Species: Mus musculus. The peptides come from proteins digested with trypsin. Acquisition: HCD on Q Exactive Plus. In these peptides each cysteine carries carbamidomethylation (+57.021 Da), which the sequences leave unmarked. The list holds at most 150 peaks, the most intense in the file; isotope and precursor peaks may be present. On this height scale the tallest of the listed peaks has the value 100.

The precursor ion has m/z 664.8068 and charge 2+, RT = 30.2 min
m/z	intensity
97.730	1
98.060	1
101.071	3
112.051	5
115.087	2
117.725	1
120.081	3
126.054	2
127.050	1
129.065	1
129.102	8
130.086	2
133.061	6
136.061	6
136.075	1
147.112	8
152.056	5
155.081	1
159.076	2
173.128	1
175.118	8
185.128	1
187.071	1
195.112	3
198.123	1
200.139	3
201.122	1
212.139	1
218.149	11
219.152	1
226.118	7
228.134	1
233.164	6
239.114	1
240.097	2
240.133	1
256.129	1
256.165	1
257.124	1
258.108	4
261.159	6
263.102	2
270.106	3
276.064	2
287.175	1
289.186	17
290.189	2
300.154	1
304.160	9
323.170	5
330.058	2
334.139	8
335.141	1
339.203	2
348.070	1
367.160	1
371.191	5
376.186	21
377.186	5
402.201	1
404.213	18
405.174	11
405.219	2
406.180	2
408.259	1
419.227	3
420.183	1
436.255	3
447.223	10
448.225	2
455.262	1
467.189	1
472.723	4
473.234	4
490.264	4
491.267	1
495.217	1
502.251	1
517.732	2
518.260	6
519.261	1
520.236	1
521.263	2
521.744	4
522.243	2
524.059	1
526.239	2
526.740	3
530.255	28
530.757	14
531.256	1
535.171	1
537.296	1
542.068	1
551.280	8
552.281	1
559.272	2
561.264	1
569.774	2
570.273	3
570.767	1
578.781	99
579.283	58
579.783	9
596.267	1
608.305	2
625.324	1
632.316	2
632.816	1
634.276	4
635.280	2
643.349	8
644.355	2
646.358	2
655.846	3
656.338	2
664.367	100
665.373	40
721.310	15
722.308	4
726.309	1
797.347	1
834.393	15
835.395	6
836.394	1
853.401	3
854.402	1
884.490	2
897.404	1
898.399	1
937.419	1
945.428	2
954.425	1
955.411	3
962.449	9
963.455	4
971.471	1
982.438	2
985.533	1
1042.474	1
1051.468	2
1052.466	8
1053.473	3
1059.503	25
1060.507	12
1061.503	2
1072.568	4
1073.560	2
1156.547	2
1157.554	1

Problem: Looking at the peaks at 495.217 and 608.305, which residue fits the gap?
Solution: Observed difference: 113.088. Matching residue: leucine or isoleucine (L/I). Residue mass: 113.084.

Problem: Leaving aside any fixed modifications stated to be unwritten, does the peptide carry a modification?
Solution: None to report.

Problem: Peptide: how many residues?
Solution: 12 amino acid residues.

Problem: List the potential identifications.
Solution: GDPPQLSNSEER (very high, 99%)

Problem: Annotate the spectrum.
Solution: 175.118 y1, 304.160 y2, 520.236 y4, 634.276 y5, 721.310 y6, 834.393 y7, 962.449 y8, 1059.503 y9, 530.255 y9++, 1156.547 y10, 578.781 y10++, 270.106 b3, 367.160 b4, 495.217 b5, 608.305 b6, 945.428 y8-NH3, 472.723 y8-H2O++, 1042.474 y9-NH3, 521.744 y9-NH3++, 569.774 y10-H2O++, 570.273 y10-NH3++, 173.128 LS-CO internal, 195.112 PP internal, 198.123 PQ-CO internal, 201.122 LS internal, 226.118 PQ internal, 323.170 PPQ internal, 339.203 PQL internal, 436.255 PPQL internal, 101.071 imm(Q), 522.243 y9-NH3++ isotope, 530.757 y9++ isotope, 531.256 y9++ 2nd isotope, 579.283 y10++ isotope, 579.783 y10++ 2nd isotope, 635.280 y5 isotope, 722.308 y6 isotope, 835.395 y7 isotope, 836.394 y7 2nd isotope, 963.455 y8 isotope, 1060.507 y9 isotope, 1061.503 y9 2nd isotope, 1157.554 y10 isotope

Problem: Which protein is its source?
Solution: Dual specificity mitogen-activated protein kinase kinase 4 (Map2k4, P47809), residues 321 to 332.

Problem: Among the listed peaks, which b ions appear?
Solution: b3, b4, b5 and b6.